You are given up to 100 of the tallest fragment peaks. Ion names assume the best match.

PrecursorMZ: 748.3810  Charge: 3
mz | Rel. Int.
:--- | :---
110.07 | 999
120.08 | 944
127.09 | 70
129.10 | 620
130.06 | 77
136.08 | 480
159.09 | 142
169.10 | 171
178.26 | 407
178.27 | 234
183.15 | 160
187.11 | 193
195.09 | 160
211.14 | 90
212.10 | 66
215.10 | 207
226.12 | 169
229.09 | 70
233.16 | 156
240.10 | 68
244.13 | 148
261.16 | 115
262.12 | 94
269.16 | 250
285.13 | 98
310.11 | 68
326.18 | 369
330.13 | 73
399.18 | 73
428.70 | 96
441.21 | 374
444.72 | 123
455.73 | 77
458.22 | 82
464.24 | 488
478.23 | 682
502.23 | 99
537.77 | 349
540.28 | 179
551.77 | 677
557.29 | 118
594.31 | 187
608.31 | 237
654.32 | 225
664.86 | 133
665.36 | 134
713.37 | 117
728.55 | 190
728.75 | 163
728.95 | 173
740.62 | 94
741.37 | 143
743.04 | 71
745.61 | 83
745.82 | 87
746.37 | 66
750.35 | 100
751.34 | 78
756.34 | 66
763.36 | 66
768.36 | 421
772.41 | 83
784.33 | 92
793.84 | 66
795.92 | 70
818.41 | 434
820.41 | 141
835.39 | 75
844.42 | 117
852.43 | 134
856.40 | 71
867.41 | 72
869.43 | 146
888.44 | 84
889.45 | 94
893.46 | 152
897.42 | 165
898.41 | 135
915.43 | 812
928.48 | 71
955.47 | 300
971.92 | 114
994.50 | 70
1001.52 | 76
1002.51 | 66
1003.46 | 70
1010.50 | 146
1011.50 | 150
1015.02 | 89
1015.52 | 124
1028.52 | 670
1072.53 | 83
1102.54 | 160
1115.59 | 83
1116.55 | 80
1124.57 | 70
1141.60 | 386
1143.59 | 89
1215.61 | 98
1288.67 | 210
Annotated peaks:
y2 +HL: 269.16
y3 +G: 326.18
y4 +D: 441.21
y5 +V: 540.28
y6 +N: 654.32
y7 +N: 768.36
y8 +F: 915.43
y9 +L: 1028.52
y10 +I: 1141.60
y11 +F: 1288.67
y12^2+ +H: 713.37
y15^2+ +VNF: 893.46
y17^2+ +DK: 1015.02
y18^2+ +D: 1072.53
b2 +VD: 215.10
b3 +D: 330.13
b4 +K: 458.22
b5 +V: 557.29
b7 +NF: 818.41
b8 +H: 955.47
b8^2+: 478.23
b9 +F: 1102.54
b9^2+: 551.77
b10 +I: 1215.61
b10^2+: 608.31
b11^2+ +L: 664.86
b14^2+ +FNN: 852.43
y4-18^2+: 212.10
y7-18: 750.35
y7-17: 751.34
y8-18: 897.42
y8-17: 898.41
y9-18: 1010.50
y9-17: 1011.50
y10-17: 1124.57
a2: 187.11
int(GH): 195.09
int(NN): 229.09
int(FI-28): 233.16
int(DK): 244.13
int(FI): 261.16
int(NF): 262.12
int(FH): 285.13
int(DGH): 310.11
int(NFH): 399.18
imm(H): 110.07
imm(F): 120.08
b11^2+ isotope: 665.36
y17^2+ isotope: 1015.52
Call: VDDKVNFHFILFNNVDGHL (firm, 99%)
Mods: none
Error: +1.8 ppm
Matched intensity: 63%
Bond coverage: 16 of 18
Taxon: Homo sapiens
Order taken from the database: N6-F7, H18-L19

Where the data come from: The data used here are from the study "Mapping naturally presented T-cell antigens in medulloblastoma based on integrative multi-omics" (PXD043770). The material is from Homo sapiens. The sample: material: brain tumor tissue; clinical group: medulloblastoma; extract: HLA class II immunoprecipitation (Tü39 and L243). Peptides analyzed as is, no protease digest. MS2 spectra: HCD, acquired on Orbitrap Fusion Lumos.